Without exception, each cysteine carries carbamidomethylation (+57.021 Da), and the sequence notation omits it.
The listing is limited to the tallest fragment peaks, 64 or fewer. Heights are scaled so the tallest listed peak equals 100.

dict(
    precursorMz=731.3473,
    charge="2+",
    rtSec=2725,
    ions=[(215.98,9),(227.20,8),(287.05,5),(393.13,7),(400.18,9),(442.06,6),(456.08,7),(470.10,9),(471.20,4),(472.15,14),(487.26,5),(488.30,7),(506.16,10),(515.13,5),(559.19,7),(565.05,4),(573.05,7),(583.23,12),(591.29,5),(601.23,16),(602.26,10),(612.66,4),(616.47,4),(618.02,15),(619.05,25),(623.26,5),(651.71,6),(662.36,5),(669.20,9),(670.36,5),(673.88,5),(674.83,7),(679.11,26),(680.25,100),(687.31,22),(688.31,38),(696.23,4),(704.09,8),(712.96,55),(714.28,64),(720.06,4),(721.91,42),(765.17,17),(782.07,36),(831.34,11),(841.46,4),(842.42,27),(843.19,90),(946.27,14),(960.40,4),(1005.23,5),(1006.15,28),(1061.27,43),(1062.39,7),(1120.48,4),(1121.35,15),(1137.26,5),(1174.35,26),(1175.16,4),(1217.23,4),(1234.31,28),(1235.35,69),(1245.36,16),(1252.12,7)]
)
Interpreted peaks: {"583.23": "y5", "680.25": "y6", "843.19": "y7", "1006.15": "y8", "1121.35": "y9", "1235.35": "y10", "618.02": "y10^2", "674.83": "y11^2", "227.20": "b2", "456.08": "b4", "619.05": "b5", "782.07": "b6", "1137.26": "b9", "565.05": "y5-H2O", "1217.23": "y10-H2O", "601.23": "b5-H2O", "765.17": "b6-NH3", "1120.48": "b9-NH3", "1234.31": "b10-H2O", "591.29": "a5", "721.91": "prec-H2O^2"}
Likeliest peptide: IINDYYPEEDGK[Label:13C(6)]
Assignment confidence: 99%
Molecular formula: C59[13C]6H94N14O24
Error: +2.3 ppm
Bond coverage: 8 of 11
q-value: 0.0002
Protein match: Eukaryotic translation initiation factor 3 subunit B (Eif3b, Q8JZQ9)
Protein positions: 206-217
Measured neutral mass: 1460.680 Da

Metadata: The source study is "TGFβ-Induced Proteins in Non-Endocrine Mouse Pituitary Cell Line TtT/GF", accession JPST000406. Sample from Mus musculus. Experimental condition: strain: TtT/GF; material: cultured cells; silac mix: vehicle (light) and SB431542 TGFβ receptor I inhibitor (heavy); fraction: fraction 1. Protease: trypsin. Mass spectrometer used: LTQ Orbitrap. MS2 resolution: low (0.5 m/z tolerance).